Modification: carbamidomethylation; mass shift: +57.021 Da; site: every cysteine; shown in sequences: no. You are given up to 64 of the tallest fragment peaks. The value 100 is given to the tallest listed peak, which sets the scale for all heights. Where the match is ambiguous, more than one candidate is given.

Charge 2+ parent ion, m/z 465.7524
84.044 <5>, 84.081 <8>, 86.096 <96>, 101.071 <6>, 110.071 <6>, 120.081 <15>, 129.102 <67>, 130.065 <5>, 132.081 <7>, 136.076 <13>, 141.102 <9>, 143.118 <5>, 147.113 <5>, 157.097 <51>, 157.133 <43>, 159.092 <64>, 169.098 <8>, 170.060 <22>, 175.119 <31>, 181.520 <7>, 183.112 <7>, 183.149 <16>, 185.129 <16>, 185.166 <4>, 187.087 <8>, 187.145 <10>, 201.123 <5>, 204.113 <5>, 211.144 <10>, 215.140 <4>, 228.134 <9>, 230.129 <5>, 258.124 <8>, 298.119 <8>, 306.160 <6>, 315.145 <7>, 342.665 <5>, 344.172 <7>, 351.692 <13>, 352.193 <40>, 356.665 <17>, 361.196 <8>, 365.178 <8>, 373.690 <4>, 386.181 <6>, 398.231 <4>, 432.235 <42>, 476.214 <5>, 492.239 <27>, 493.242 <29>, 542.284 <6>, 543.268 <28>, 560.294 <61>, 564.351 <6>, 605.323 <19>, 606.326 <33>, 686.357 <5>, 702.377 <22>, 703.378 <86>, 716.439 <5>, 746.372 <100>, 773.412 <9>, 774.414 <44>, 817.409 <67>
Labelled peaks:
mz,ion
175.119,y1
361.196,y2
432.235,y3
560.294,y4
746.372,y5
373.690,y5++
817.409,y6
185.129,b2
344.172,y2-NH3
542.284,y4-H2O
543.268,y4-NH3
365.178,y5-NH3++
157.133,a2
230.129,internal-AW-CO
258.124,internal-AW
315.145,internal-WQ
386.181,internal-AWQ
84.044,Imm-Q-NH3
86.096,Imm-L/I
101.071,Imm-Q
159.092,Imm-W
Best candidate: LAWQAWR (99%)
Modifications: none; Formula: C45H63N13O9; Theoretical neutral mass: 929.4872 Da; Error: +3.3 ppm; Matched intensity: 47%; Cleavages seen: 6 of 6; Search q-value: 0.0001; Protein's organism: Toxoplasma gondii

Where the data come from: The sample analysed here came from Toxoplasma gondii ME49. Sample conditions: strain: ME49; extract: in-gel tryptic digest. Digestion of the proteins employed trypsin. The instrument in this experiment was Orbitrap Eclipse.